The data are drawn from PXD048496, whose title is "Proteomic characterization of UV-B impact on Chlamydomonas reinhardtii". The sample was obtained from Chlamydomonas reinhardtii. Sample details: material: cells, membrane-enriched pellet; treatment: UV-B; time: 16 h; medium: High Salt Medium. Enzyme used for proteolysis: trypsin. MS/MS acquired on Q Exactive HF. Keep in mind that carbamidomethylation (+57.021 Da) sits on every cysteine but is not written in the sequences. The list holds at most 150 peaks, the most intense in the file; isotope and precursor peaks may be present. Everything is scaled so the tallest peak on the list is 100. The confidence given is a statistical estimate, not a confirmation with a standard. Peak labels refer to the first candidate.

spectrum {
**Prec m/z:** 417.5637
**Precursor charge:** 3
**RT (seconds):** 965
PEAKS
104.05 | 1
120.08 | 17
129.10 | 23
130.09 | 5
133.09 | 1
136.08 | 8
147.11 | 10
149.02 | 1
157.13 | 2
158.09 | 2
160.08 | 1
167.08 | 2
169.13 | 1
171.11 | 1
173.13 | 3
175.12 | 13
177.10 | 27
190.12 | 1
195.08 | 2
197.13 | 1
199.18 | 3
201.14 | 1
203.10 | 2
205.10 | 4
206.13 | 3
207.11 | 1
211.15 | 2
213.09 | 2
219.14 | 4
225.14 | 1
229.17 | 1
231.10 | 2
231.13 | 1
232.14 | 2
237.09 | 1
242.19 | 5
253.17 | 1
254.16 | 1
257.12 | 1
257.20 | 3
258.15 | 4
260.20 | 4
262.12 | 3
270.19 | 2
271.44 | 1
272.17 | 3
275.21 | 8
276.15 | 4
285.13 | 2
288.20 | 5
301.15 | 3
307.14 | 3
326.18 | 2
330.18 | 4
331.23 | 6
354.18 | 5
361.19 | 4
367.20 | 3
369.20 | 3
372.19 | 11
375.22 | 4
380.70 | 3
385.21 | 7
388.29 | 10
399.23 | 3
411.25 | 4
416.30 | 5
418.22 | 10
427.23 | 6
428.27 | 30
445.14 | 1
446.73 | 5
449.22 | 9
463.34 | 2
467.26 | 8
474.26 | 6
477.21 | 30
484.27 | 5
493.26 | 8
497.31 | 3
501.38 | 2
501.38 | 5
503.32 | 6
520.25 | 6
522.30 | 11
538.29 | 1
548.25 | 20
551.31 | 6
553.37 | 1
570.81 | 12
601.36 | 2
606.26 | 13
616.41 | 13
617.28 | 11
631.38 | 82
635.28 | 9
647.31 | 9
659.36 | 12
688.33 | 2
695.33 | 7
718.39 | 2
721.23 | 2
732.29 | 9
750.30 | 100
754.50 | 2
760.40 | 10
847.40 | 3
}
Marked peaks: 147.11 (y1), 275.21 (y2), 388.29 (y3), 501.38 (y4), 616.41 (y5), 477.21 (b3), 548.25 (b4), 635.28 (b5), 750.30 (b6), 129.10 (y1-H2O), 130.09 (y1-NH3), 257.20 (y2-H2O), 732.29 (b6-H2O), 449.22 (a3), 520.25 (a4), 136.08 (immonium Y)
What it could be: {"[Formyl]-YREASDIIKK": "fairly confident"}
Mods: formylation on the N-terminus; Share of listed intensity explained: 35%; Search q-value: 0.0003